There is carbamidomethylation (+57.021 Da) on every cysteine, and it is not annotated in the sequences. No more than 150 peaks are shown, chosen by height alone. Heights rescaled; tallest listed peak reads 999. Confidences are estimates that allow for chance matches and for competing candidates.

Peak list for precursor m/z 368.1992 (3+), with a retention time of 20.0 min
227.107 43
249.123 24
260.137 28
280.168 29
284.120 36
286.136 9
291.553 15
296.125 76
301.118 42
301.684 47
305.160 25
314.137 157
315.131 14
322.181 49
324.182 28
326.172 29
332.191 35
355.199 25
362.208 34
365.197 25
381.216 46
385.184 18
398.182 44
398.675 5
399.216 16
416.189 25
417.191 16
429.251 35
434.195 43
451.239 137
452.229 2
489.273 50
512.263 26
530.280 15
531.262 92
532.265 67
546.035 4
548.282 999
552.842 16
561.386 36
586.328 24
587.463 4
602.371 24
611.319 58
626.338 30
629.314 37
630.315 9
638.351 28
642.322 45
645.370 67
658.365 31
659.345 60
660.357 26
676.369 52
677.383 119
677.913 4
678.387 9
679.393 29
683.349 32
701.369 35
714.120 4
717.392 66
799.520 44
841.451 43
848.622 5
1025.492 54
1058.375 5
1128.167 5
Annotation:
y2 +FR 322.181
y4 +PE 548.282
y5 +K 676.369
b2 +PE 227.107
b3 +S 314.137
y2-17 305.160
y3-17 434.195
y4-18 530.280
y4-17 531.262
y5-18 658.365
y5-17 659.345
b3-18 296.125
a3 286.136
internal KPE 355.199
y4-17 isotope 532.265
Top hit: PESIKPEFR
Posterior probability: 98%
Theoretical neutral mass: 1101.5819 Da
Explained intensity: 51%
Bonds covered: 5 of 8
From protein: Beta-barrel assembly machine subunit BamA (SAMN05444388_101222, A0A1M5G2H4)
Location: 434-442
Protein's organism: Flavobacterium johnsoniae
Precursor neutral mass: 1101.576 Da
Stretches of unproven order: P1-E2, P6-E7, F8-R9

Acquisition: Organism of origin: Flavobacterium johnsoniae. Digest: trypsin. Measured on timsTOF Pro.